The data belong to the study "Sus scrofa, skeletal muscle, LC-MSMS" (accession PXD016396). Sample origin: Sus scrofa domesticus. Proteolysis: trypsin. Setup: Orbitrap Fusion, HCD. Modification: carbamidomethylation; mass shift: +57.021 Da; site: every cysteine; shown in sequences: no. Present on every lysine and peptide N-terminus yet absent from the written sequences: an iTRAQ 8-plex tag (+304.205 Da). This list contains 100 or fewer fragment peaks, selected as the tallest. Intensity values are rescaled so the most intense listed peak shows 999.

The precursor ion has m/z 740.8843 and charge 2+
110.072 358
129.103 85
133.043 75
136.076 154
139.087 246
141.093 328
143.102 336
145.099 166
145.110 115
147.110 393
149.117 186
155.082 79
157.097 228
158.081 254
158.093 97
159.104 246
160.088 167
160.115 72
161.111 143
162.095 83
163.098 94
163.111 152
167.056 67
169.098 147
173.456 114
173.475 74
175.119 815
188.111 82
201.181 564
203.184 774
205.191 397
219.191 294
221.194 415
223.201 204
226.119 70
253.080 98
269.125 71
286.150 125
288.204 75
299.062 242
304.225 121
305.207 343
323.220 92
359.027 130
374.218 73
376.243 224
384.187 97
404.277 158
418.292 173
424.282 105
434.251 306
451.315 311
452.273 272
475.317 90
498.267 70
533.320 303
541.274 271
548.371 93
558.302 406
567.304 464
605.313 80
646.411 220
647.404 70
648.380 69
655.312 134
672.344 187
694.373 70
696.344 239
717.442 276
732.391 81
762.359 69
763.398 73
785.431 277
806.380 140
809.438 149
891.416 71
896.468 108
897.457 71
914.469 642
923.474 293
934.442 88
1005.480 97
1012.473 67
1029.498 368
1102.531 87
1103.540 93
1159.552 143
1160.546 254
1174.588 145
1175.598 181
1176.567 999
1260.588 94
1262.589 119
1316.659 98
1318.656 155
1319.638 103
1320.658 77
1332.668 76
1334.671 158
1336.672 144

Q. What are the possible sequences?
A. FDELNPSAQR
Probability correct: 0.99
Also possible: -

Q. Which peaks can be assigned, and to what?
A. {"158.09": "y1-NH3", "175.12": "y1", "286.15": "y2-NH3", "374.22": "y3", "384.19": "PSAQ internal", "424.28": "a1", "452.27": "b1", "541.27": "y5-NH3", "558.30": "y5", "567.30": "b2", "655.31": "y6-NH3", "672.34": "y6", "696.34": "b3", "785.43": "y7", "809.44": "b4", "896.47": "y8-H2O", "897.46": "y8-NH3", "914.47": "y8", "923.47": "b5", "1012.47": "y9-NH3", "1029.50": "y9"}